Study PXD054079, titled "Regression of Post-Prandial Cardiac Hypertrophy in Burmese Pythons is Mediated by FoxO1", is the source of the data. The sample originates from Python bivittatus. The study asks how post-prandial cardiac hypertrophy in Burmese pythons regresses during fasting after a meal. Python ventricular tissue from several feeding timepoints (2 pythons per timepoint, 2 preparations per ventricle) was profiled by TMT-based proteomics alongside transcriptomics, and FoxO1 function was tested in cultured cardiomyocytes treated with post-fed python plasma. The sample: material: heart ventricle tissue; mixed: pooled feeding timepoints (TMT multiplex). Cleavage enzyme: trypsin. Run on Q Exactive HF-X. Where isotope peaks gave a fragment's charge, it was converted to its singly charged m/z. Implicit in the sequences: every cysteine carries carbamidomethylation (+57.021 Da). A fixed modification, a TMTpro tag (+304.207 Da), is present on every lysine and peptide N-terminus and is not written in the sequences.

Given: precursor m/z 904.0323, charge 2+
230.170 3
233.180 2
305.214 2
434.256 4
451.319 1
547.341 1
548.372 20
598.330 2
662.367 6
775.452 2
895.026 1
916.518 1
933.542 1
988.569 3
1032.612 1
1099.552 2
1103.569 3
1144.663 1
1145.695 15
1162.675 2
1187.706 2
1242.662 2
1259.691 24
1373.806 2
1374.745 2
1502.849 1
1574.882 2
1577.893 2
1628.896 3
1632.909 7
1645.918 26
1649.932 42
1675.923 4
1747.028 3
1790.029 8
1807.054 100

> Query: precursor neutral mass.
1806.050 Da, obtained as 2 × (m/z − 1.00728).

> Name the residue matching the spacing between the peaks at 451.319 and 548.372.
The spacing comes out at 97.053. That corresponds to proline (P), residue mass 97.053.

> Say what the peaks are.
intact tag: 305.21
b1: 434.26
y1: 451.32
b2: 547.34
y2: 548.37
b3: 662.37
b4: 775.45
precursor-18^2: 895.03
y5-17: 916.52
y5: 933.54
b6: 988.57
y6: 1032.61
b7: 1144.66
y7: 1145.70
b8-17: 1242.66
b8: 1259.69
y9: 1373.81
precursor: 1807.05

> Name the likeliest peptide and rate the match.
EIDLVNRDPK
Confidence in the match: 0.99
Could also be: none found

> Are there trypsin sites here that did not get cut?
The enzyme failed to cut after R7, giving a count of 1.

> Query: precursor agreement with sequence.
The deviation from the calculated m/z of 904.0321 is +0.2 ppm.